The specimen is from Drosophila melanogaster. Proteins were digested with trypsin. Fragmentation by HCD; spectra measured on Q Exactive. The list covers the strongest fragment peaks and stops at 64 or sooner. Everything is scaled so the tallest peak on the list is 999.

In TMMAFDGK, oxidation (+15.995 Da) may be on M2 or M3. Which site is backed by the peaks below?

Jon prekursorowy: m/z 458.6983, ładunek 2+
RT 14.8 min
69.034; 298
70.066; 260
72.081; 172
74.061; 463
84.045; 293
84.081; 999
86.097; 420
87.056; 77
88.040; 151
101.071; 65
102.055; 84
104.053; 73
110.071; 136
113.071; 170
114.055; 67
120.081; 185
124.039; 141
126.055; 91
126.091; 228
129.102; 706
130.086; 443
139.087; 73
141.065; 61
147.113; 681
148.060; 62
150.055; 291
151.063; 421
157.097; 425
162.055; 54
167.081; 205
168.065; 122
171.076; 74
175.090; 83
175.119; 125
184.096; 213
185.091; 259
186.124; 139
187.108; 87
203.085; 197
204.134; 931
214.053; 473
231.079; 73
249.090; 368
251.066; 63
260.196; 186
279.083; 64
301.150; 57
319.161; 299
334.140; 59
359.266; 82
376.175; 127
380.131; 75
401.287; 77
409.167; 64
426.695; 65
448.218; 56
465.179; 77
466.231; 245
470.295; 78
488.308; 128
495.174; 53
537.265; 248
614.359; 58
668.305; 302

b2 at 249.090 and y6 at 668.305 can be matched with the modification on M2, but not with it on M3. The location is M2: TM(ox)MAFDGK.

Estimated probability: 99%
Fragment matches:
ion	m/z
a1	74.06
imm(K-17)	84.08
imm(D)	88.04
imm(M)	104.05
imm(F)	120.08
y1-18	129.10
y1-17	130.09
y1	147.11
b2-64	185.09
y2-18	186.12
y2-17	187.11
y2	204.13
b2-18	231.08
b2	249.09
y3-18	301.15
y3	319.16
internal AFD	334.14
b3	380.13
y4-18	448.22
internal MAFD	465.18
y4	466.23
y5	537.27
y6	668.31